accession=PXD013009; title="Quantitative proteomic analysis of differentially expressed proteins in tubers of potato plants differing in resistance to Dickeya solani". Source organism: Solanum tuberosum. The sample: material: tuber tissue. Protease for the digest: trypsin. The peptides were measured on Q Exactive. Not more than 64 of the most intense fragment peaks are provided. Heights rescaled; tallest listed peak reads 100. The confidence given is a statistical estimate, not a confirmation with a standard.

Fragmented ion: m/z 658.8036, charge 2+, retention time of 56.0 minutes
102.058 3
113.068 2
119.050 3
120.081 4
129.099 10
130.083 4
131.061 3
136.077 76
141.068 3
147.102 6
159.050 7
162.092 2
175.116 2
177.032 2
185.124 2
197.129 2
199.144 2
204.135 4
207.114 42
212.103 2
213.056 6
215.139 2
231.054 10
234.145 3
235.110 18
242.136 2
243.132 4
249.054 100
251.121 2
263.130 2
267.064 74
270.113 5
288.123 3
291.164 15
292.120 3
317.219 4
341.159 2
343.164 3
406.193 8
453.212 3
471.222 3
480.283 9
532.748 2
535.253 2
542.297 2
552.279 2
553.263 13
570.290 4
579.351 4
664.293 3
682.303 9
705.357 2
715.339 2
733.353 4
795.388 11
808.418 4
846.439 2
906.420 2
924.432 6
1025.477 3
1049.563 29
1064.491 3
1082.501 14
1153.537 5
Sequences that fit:
* YAGTELEFDGSK	high, 99%
Modifications: none
Chemical formula: C58H85N13O22
Calculated monoisotopic mass: 1315.5932 Da
Intensity explained: 41%
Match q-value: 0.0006
Measured neutral mass: 1315.593 Da
Order not shown by the fragments: S11-K12
Peak labels: 120.081 imm. F, 136.077 imm. Y, 207.114 a2, 215.139 int EL-CO, 234.145 y2, 235.110 b2, 243.132 int EL, 291.164 y3, 406.193 y4, 532.748 y10-H2O++, 535.253 y5-H2O, 553.263 y5, 664.293 y6-H2O, 682.303 y6, 795.388 y7, 906.420 y8-H2O, 924.432 y8, 1025.477 y9, 1064.491 y10-H2O, 1082.501 y10, 1153.537 y11